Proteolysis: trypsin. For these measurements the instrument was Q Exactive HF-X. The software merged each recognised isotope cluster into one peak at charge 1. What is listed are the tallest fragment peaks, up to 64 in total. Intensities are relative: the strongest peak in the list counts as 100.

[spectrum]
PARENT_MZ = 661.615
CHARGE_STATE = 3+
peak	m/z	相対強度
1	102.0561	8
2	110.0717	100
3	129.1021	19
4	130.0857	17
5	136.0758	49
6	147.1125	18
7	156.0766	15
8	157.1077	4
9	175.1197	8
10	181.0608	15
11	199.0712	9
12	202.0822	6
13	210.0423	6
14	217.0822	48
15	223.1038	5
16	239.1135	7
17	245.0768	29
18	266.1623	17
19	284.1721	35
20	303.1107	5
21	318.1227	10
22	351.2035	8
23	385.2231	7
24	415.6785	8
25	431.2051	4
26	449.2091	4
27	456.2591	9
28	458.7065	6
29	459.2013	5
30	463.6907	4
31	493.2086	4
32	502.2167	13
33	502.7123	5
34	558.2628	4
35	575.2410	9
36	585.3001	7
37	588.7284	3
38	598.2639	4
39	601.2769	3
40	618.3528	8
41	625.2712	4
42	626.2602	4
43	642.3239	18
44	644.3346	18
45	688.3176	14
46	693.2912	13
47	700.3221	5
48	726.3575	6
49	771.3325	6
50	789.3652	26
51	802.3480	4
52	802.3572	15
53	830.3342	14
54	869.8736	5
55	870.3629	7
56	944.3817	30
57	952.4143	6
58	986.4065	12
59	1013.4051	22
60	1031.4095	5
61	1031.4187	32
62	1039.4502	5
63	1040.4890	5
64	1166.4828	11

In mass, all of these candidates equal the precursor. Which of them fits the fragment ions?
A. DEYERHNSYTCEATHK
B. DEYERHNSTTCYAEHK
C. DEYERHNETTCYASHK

Answer: A

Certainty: firm
Fragment assignments: y1 at 147.1125, y2 at 284.1721, y3 at 385.2231, y4 at 456.2591, y5 at 585.3001, y6 at 688.3176, y7 at 789.3652, y8 at 952.4143, y9 at 1039.4502, y14²⁺ at 869.8736, b2 at 245.0768, b5 at 693.2912, b6 at 830.3342, b6²⁺ at 415.6785, b7 at 944.3817, b8 at 1031.4187, y1-H2O at 129.1021, y1-NH3 at 130.0857, y2-H2O at 266.1623, y7-H2O at 771.3325, b7-H2O²⁺ at 463.6907, b8-H2O at 1013.4051, b9-H2O²⁺ at 588.7284, a2 at 217.0822, a6 at 802.3480, internal NS at 202.0822, internal TH at 239.1135, immonium E at 102.0561, immonium H at 110.0717, immonium Y at 136.0758